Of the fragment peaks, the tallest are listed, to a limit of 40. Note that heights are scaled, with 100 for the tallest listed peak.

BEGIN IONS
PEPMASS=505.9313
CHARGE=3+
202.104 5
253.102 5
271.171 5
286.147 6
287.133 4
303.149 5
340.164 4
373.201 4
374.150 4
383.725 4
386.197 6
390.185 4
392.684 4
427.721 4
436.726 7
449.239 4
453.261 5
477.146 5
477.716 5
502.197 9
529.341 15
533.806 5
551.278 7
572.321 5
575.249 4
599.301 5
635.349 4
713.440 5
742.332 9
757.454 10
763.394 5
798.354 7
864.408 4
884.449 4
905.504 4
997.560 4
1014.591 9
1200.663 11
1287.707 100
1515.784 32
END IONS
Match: M[+15.9949]VS[-18.0106]GETRLDLLQR (90%)
Monoisotopic mass: 1514.7875 Da | Precursor error: -10.2 ppm | Intensity explained: 36% | Backbone bonds with an ion: 7 of 12 | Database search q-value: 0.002 | From protein: L-lactate dehydrogenase C chain (Ldhc, P00342) | Precursor neutral mass: 1514.772 Da | Residues the ladder does not order: M1-V2, T6-R7, L10-R13
Marked peaks:
  286.147 y2-17
  427.721 b8-18^2
  436.726 b8^2
  502.197 b5
  529.341 y4
  572.321 y9^2
  635.349 y11^2
  742.332 b7-17
  757.454 y6
  997.560 y8-17
  1014.591 y8
  1200.663 y10
  1515.784 parent

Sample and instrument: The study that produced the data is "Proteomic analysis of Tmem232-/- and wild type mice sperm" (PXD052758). Sampled organism(s): Mus musculus. Sample conditions: material: sperm from caudal epididymis; time: 8 weeks old; multiplexed genotypes: Tmem232 knockout and wild type. Enzymatic digestion was performed using trypsin. Mass spectrometer used: timsTOF Pro. Peaks come from MaxQuant's processed lists, in which most multiply charged fragments are given as 1+.